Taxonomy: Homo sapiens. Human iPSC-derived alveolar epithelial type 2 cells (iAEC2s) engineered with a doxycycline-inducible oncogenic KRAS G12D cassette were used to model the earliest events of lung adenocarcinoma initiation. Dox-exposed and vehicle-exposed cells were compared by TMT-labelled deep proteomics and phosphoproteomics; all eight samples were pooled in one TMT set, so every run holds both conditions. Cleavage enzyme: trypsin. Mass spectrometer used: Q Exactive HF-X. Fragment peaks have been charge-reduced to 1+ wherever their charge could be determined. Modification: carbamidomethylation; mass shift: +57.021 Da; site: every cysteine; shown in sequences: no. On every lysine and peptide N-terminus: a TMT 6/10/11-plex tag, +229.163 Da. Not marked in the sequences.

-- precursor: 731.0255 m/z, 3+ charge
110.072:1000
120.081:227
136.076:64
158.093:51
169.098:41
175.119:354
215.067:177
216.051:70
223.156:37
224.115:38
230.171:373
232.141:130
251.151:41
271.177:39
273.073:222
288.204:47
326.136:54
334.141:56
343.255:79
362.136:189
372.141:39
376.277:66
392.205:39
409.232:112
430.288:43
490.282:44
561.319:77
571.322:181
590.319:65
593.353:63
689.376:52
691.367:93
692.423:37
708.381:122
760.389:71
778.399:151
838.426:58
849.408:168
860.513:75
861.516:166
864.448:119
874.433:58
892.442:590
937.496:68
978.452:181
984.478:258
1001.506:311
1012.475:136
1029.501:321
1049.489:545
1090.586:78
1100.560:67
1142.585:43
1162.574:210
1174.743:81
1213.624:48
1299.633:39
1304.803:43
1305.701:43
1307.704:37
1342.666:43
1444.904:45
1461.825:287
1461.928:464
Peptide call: LSCTSNHLAECQAAMLR
Posterior probability: 99%
Formula: C86[13C]4H152N27[15N]O29S3
Calculated mass: 2190.0547 Da
Precursor mass error: +0.0 ppm
Matched intensity: 60%
Bond coverage: 15 of 16
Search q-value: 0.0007
From protein: FYVE and coiled-coil domain-containing protein 1 (FYCO1, Q9BQS8)
Location: 1060-1076
Protein's organism: Homo sapiens
Precursor neutral mass: 2190.055 Da
Residues whose order the peaks leave open: A14-M15
Marked peaks: immonium H 110.072, b6 892.442, y9 1049.489, tag ion 230.171, y1 175.119, b7 1029.501, a7 1001.506, y10 1162.574, y8 978.452, y7 849.408, b5 778.399, b7-NH3 1012.475, a6 864.448, b4 691.367, b1 343.255, y5 561.319, b5-H2O 760.389, b3 590.319, b6-H2O 874.433, y6 689.376, y1-NH3 158.093, b9 1213.624, y2 288.204, y4 490.282, b2 430.288, b8 1142.585, b10 1342.666, int(HL) 251.151, y2-NH3 271.177, y11 1299.633, int(HL-CO) 223.156